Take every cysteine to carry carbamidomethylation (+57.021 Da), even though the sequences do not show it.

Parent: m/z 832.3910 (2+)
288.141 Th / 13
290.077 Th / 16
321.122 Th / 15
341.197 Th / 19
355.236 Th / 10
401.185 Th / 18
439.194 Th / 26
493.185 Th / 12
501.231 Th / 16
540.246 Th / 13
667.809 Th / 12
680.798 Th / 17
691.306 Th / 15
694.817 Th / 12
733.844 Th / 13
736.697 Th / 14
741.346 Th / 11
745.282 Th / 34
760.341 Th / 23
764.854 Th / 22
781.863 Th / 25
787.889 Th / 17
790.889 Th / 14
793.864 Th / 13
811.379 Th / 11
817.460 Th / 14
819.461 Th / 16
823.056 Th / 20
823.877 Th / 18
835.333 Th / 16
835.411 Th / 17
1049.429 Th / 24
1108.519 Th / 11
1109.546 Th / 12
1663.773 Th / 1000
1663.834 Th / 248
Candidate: TPNSGTCEVTYIGHK [low]
Measured neutral mass: 1662.767 Da
Ion assignments: 341.197 y3; 817.460 y7; 781.863 y14(2+); 667.809 y12-NH3(2+); 439.194 b5-H2O; 540.246 b6-H2O; 823.877 prec-NH3(2+); 1663.773 prec

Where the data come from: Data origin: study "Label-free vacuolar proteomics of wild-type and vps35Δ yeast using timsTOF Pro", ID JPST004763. organism=Saccharomyces cerevisiae. Recorded for this sample: strain: BY4741; material: isolated vacuoles; genotype: vps35 deletion; time: stationary phase. Proteins were subjected to digestion with trypsin. Data acquired on timsTOF Pro.